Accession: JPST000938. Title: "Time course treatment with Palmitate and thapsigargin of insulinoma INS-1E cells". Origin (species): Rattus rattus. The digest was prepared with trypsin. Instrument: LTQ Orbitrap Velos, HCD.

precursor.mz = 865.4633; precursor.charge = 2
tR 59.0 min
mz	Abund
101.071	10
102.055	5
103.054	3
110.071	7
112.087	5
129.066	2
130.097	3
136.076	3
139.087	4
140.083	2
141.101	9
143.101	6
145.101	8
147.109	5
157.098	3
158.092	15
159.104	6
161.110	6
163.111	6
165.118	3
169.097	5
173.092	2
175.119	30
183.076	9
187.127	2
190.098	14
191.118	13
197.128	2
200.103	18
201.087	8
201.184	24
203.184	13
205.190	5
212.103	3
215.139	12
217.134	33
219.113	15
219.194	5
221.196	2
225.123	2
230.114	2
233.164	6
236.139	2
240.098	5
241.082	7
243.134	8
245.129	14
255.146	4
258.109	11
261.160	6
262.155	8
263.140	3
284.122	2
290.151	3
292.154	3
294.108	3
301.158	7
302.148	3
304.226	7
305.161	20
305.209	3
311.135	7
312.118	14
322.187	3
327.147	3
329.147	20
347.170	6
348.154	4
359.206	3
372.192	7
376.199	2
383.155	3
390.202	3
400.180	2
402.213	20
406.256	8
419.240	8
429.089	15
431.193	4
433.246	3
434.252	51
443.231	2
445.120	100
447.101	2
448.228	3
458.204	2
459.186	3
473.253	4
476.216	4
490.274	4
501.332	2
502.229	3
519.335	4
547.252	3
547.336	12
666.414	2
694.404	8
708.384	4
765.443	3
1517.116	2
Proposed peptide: [iTRAQ8plex]-EIFAQEAFAPFR
Probability correct: 99%
Modified residues: an iTRAQ 8-plex tag on the N-terminus; Mass error: -1.2 ppm; Backbone bonds with an ion: 9 of 11; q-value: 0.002; Neutral mass: 1728.912 Da; Residues the ladder does not order: Q5-E6, A7-F8
Assigned peaks: b1+ at 434.252 | y1+ at 175.119 | y3-NH3+ at 402.213 | int(AQE) at 329.147 | y2-NH3+ at 305.161 | y1-NH3+ at 158.092 | b2+ at 547.336 | immonium Q at 101.071 | b3+ at 694.404 | a1+ at 406.256 | y3+ at 419.240 | int(AQE-H2O) at 311.135 | int(FAQ) at 347.170 | immonium E at 102.055 | immonium R-NH3 at 112.087 | y4+ at 490.274 | int(FAQE) at 476.216 | int(EAF) at 348.154 | a2+ at 519.335 | y6+ at 708.384 | y4-NH3+ at 473.253 | int(AFA) at 290.151 | b4+ at 765.443 | whole tag at 305.209 | y2+ at 322.187 | int(AQEA) at 400.180 | a3+ at 666.414